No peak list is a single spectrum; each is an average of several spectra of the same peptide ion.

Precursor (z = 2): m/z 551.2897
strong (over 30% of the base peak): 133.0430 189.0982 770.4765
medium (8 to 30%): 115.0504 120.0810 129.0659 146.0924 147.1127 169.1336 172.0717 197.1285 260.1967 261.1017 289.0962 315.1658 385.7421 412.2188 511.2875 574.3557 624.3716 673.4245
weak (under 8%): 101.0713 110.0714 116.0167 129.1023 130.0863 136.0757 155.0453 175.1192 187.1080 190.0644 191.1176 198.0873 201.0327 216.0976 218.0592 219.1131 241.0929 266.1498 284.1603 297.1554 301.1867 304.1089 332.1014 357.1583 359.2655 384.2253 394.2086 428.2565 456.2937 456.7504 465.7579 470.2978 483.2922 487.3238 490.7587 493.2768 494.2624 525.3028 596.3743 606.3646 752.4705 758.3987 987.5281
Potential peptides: {"[Carbamyl]-AGC[Carbamidomethyl]PVSQVLK": "confident"}
Elemental formula: C46H80N14O15S
Calculated monoisotopic mass: 1100.5648 Da
Cleavages seen: 9 of 9
From protein: Peroxiredoxin OsmC (osmC, P0C0L2)
Location: 123-132
Taxon: Escherichia coli
Order not fixed by the main ion series: none
Matched peaks:
Imm-Q	101.0713
b1	115.0504
y1-H2O	129.1023
y1-NH3	130.0863
Imm-C(cam)	133.0430
y1	147.1127
b2	172.0717
y2	260.1967
int PVS-H2O	266.1498
int PVS	284.1603
int VSQ-H2O	297.1554
a3	304.1089
int VSQ	315.1658
b3	332.1014
int C[Carbamidomethyl]PV	357.1583
y3	359.2655
y7++	385.7421
int PVSQ	412.2188
int SQVL	428.2565
y8-H2O++	456.7504
y8++	465.7579
y4-NH3	470.2978
y4	487.3238
int PVSQV	511.2875
y5	574.3557
int PVSQVL	624.3716
y6	673.4245
y7-H2O	752.4705
y7	770.4765
y9	987.5281

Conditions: The sample was taken from Escherichia coli. Fragmented using HCD.